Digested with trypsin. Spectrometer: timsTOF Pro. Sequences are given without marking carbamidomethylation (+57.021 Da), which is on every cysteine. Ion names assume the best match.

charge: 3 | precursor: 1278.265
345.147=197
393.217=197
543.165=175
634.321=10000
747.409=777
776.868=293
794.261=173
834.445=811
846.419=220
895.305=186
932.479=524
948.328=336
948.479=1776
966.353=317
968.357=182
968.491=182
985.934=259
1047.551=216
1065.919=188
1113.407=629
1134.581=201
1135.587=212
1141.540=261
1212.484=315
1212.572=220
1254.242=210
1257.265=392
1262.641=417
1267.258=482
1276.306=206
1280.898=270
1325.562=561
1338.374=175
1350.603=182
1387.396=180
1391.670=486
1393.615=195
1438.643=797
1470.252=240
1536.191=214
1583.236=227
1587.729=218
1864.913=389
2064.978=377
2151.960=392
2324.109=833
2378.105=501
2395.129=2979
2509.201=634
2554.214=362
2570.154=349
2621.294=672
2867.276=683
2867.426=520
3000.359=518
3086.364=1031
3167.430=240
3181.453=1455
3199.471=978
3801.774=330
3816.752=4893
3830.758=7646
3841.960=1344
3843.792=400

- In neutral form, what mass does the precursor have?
  Result 3831.773 Da; calc: (m/z − 1.00728) × 3.

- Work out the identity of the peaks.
  y3: 393.217
y6: 634.321
y7: 747.409
y8: 834.445
y9: 948.479
y10: 1047.551
y11: 1134.581
y12: 1262.641
y13: 1391.670
y17: 1864.913
y18++: 968.491
y19: 2064.978
y21: 2324.109
y22: 2395.129
y24: 2621.294
y26: 2867.426
b8: 794.261
b9: 895.305
b10: 966.353
b11: 1113.407
b12: 1212.484
b13: 1325.562
b14: 1438.643
b29: 3086.364
b30: 3199.471
y22-NH3: 2378.105
b6-NH3: 543.165
b10-H2O: 948.328
b21-NH3: 2151.960
b27-H2O: 2867.276
b30-H2O: 3181.453
y11 iso1: 1135.587

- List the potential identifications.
  GSDNDASM(ox)TAFVLIAMQEASLLCEQSVNSLPGSM(ox)VK (very high)

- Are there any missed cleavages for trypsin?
  Zero missed sites.

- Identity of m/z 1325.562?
  The signal at m/z 1325.562 is annotated b13: the first 13 residues (GSDNDASMTAFVL), charge 1+.